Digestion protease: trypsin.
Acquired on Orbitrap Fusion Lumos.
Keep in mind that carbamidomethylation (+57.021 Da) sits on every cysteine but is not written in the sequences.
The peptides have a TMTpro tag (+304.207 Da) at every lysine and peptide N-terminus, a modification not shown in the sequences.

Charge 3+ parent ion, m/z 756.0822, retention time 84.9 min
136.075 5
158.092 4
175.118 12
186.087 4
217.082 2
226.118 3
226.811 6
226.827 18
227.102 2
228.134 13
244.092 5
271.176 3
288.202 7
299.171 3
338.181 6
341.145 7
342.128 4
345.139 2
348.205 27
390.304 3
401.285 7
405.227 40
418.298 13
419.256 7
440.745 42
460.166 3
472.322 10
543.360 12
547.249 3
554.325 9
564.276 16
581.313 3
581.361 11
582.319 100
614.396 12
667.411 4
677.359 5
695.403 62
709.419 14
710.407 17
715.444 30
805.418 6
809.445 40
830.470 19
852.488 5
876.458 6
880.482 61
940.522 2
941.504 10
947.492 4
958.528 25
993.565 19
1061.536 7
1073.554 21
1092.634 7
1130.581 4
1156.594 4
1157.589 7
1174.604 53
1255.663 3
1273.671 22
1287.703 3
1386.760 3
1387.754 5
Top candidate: GGYINALVTDQDTAAAILR
Assignment confidence: high
PTMs: only the fixed ones; Chemical formula: C93[13C]7H165N25[15N]2O32; Precursor mass error: -1.8 ppm; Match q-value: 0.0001
Fragment assignments: 175.118 y1, 288.202 y2, 401.285 y3, 472.322 y4, 543.360 y5, 614.396 y6, 715.444 y7, 830.470 y8, 958.528 y9, 1073.554 y10, 1174.604 y11, 1273.671 y12, 1386.760 y13, 419.256 b2, 582.319 b3, 695.403 b4, 809.445 b5, 880.482 b6, 993.565 b7, 1092.634 b8, 158.092 y1-NH3, 271.176 y2-NH3, 940.522 y9-H2O, 941.504 y9-NH3, 1156.594 y11-H2O, 1255.663 y12-H2O, 554.325 a3, 667.411 a4, 852.488 a6, 186.087 int(NA), 217.082 int(TD), 228.134 int(IN), 244.092 int(DQ), 299.171 int(INA), 345.139 int(TDQ), 460.166 int(TDQD), 136.075 immonium Y, 1387.754 y13 13C